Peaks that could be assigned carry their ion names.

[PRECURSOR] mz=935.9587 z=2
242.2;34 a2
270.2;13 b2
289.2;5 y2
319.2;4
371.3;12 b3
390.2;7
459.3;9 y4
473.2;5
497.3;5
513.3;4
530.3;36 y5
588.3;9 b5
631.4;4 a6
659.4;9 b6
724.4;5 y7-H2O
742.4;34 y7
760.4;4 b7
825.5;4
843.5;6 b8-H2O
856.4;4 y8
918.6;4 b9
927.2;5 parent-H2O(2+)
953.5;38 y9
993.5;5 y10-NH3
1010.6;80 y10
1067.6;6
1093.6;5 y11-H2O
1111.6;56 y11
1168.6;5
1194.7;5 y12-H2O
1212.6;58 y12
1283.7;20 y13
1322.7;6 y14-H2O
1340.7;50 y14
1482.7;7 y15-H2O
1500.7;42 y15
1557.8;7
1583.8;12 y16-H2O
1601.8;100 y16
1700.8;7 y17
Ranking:
#1 [Carbamidomethyl]-LVTC[Carbamidomethyl]GATTGPNPDAGLNR | 80%
#2 anything else | 20%
Observed mass: 1869.903 Da

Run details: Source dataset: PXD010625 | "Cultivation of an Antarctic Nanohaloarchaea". Conditions of this sample: run type: fraction series; organism: Candidatus Nanohaloarchaeum antarcticus with Halorubrum lacusprofundi (enrichment co-culture); material: cells (whole cell protein extract); extract: SDS-PAGE gel slice, in-gel trypsin digest; fraction: gel slice below 52 kDa. The peptides result from digestion with trypsin. The instrument was Orbitrap Fusion Lumos. Fragment tolerance: 0.5 m/z.